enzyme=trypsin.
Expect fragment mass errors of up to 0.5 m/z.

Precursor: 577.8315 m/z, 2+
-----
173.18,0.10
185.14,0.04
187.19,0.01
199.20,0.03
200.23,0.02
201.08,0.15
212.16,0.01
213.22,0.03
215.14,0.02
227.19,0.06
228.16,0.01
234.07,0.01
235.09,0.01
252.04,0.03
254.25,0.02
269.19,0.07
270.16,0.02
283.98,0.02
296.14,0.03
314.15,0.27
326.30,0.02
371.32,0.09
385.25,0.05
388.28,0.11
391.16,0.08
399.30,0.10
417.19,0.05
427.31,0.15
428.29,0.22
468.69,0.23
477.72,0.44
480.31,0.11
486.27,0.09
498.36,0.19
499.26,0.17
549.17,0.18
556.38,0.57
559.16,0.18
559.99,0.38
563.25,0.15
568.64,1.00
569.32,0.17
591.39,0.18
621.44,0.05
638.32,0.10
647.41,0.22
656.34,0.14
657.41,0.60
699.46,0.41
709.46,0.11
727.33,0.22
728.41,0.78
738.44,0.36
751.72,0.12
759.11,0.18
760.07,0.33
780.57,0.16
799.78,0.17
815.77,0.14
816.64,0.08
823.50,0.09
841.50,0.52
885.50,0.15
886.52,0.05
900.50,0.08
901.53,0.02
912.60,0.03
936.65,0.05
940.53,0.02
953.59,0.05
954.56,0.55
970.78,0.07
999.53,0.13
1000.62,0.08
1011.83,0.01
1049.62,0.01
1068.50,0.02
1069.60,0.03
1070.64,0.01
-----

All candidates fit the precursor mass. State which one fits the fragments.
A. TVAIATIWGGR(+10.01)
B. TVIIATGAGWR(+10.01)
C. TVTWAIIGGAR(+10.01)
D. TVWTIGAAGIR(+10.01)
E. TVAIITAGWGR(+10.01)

Choice B, TVIIATGAGWR(+10.01). Matched b and y ions stand at 7 for A, 17 for B, 7 for C, 5 for D and 11 for E.

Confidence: secure
Fragment annotation:
* 568.64 = parent-18(2+)
* 728.41 = y7
* 657.41 = y6
* 556.38 = y5
* 954.56 = y9
* 841.50 = y8
* 477.72 = y9(2+)
* 314.15 = b3
* 428.29 = y3
* 727.33 = b8
* 498.36 = b5
* 499.26 = y4
* 427.31 = b4
* 201.08 = b2
* 656.34 = b7
* 709.46 = b8-18
* 480.31 = b5-18
* 399.30 = a4
* 638.32 = b7-18
* 173.18 = a2
* 371.32 = y2
* 823.50 = y8-18
* 953.59 = b10-17
* 936.65 = y9-18
* 185.14 = y1
* 296.14 = b3-18